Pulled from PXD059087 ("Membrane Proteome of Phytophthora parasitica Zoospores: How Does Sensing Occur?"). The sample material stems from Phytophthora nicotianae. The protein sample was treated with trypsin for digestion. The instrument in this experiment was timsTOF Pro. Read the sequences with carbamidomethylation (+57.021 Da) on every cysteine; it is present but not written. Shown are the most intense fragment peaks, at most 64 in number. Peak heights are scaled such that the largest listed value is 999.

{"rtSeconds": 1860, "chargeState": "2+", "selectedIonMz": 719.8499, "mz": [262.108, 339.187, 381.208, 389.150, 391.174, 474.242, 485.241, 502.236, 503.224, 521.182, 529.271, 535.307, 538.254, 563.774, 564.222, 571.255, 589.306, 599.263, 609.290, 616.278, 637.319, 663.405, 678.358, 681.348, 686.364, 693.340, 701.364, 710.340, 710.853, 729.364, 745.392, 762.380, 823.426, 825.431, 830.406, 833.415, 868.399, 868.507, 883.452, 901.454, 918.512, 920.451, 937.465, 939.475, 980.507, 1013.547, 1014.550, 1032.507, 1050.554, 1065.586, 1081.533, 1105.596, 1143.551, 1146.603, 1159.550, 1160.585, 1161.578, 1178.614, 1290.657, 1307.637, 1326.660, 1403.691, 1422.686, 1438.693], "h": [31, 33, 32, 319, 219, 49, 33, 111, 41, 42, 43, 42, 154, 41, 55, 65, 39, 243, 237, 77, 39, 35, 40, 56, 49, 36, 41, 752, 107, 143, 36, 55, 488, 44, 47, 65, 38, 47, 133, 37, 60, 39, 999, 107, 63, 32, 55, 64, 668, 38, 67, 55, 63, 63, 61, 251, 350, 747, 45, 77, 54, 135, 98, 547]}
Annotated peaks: y4 at 538.25; y5 +A at 609.29; y6 +T at 710.34; y7 +L at 823.43; y8 +N at 937.47; y9 +L at 1050.55; y10 +Q at 1178.61; y11 +E at 1307.64; b3 +MEQ at 389.15; b4 +L at 502.24; b5 +N at 616.28; b6 +L at 729.36; b7 +T at 830.41; b8 +A at 901.45; y8-17 at 920.45; y10-18 at 1160.59; y10-17 at 1161.58; b8-18 at 883.45; b10-18 at 1159.55; a4 at 474.24; a6 at 701.36; prec-18(2+) at 710.85; prec at 1438.69; internal EQLN at 485.24
First choice: MEQLNLTAFEDK - confident, 99%
Mods: none
Molecular formula: C62H99N15O22S
Mass error: +3.0 ppm
Explained intensity: 72%
Cleavages seen: 8 of 11
Residues whose order the peaks leave open: F9-K12